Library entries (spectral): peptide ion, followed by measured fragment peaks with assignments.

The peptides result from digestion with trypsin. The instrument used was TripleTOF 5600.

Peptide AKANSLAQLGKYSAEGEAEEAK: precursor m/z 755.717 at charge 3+
129.10 : 0.153
130.08 : 0.022
200.14 : 0.029 b2
217.08 : 0.058
218.15 : 0.043 y2
226.16 : 0.043
240.09 : 0.022 AEG-H2O internal
255.11 : 0.029
258.11 : 0.034 AEG internal
260.20 : 0.029
282.18 : 0.029
341.18 : 0.036
416.21 : 0.029
417.22 : 0.029
418.24 : 0.036
511.25 : 0.029
527.29 : 0.033
541.83 : 0.036
542.29 : 0.036
547.27 : 0.036 y5
556.77 : 0.036
605.76 : 0.016
676.31 : 0.036 y6
697.81 : 0.050
706.31 : 0.051
706.82 : 0.240
733.33 : 0.089 y7
760.26 : 0.036
766.91 : 0.050 b15++
808.38 : 0.036
840.39 : 0.043
862.37 : 0.051 y8
897.50 : 0.072 b9
942.44 : 0.036
954.54 : 0.050 b10
998.50 : 0.036
1015.50 : 0.016 b20-H2O++
1020.45 : 0.152 y10
1021.47 : 0.036
1024.98 : 0.029 y20-NH3++
1033.49 : 0.043 y20++
1034.01 : 0.058
1111.54 : 0.045
1112.53 : 0.025
1183.50 : 0.082 y11
1209.52 : 0.060
1210.55 : 0.101
1266.53 : 0.014
1271.67 : 0.014
1311.60 : 0.022 y12
1333.70 : 0.014
1351.64 : 0.015
1368.60 : 0.058 y13
1368.67 : 0.015
1369.56 : 0.014
1410.67 : 0.014
1481.69 : 0.022 y14
1509.73 : 0.356
1527.81 : 0.014
1680.69 : 0.014
2265.14 : 1.000
How sure: 99%

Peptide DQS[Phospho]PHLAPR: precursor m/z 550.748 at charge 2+
110.07 : 0.158 immonium H
133.06 : 0.053
139.09 : 0.060
158.09 : 0.068 y1-NH3
175.12 : 0.143 y1
223.15 : 0.105
227.07 : 0.068 b2-NH3
235.12 : 0.233 PH internal
236.06 : 0.083
244.09 : 0.098 b2
251.15 : 0.135 HL internal
255.15 : 0.218 y2-NH3
272.17 : 0.353 y2
278.08 : 0.090
296.09 : 0.286
297.18 : 0.136 y5++
304.14 : 0.391
313.11 : 0.263 b3-H3PO4
343.21 : 0.677 y3
345.71 : 0.158 y6++
380.22 : 0.488 y7-H3PO4++
387.18 : 0.120
419.24 : 0.083 PHLA internal
435.74 : 0.135
444.25 : 0.075 y8-H3PO4++
456.29 : 0.840 y4
484.24 : 0.076
488.27 : 0.068
493.24 : 0.135
501.76 : 0.879 precursor-H3PO4++
542.24 : 0.060 precursor-NH3++
576.33 : 0.045 y5-NH3
593.35 : 0.421 y5
603.34 : 0.060
632.33 : 0.053
645.20 : 0.038 b5
660.30 : 0.068 b6-H3PO4
690.40 : 1.000 y6
731.35 : 0.075 b7-H3PO4
742.38 : 0.030
758.29 : 0.055 b6
759.43 : 0.158 y7-H3PO4
777.44 : 0.038
829.34 : 0.038
How sure: 99%

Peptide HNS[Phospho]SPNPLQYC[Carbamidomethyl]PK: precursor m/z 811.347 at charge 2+
110.07 : 0.020 immonium H
129.10 : 0.022 y1-H2O
147.12 : 0.012
189.08 : 0.015
207.09 : 0.027
211.11 : 0.012
244.17 : 0.017
245.08 : 0.015
250.13 : 0.015
252.11 : 0.042 b2
258.14 : 0.017
278.13 : 0.023
321.13 : 0.017 b3-H3PO4
339.21 : 0.017
349.12 : 0.054
364.17 : 0.025
392.17 : 0.180
404.19 : 0.046 y3
408.16 : 0.017 b4-H3PO4
419.11 : 0.017 b3
457.15 : 0.012
464.29 : 0.053
506.14 : 0.024 b4
553.23 : 0.025
567.25 : 0.037 y4
571.22 : 0.012
573.30 : 0.017
668.24 : 0.022
713.37 : 0.111
717.23 : 0.035 b6
722.38 : 0.030
739.35 : 0.035
740.84 : 0.027
753.83 : 0.057
762.35 : 1.000 precursor-H3PO4++
802.86 : 0.032
805.71 : 0.030
905.46 : 0.044 y7
920.43 : 0.012
957.43 : 0.019
977.46 : 0.017
978.45 : 0.027
986.42 : 0.017
1034.38 : 0.012
1034.48 : 0.020
1035.47 : 0.037
1054.46 : 0.012
1055.44 : 0.012 b9
1087.52 : 0.015
1116.55 : 0.049 y9
1131.52 : 0.106
1132.54 : 0.231
1133.57 : 0.017
1203.58 : 0.039 y10
1218.47 : 0.018
1246.49 : 0.012
1246.57 : 0.027
1378.51 : 0.020 b11
1386.62 : 0.011 y12-H3PO4
How sure: 90%
Runners-up: HNSS[Phospho]PNPLQYC[Carbamidomethyl]PK | 5%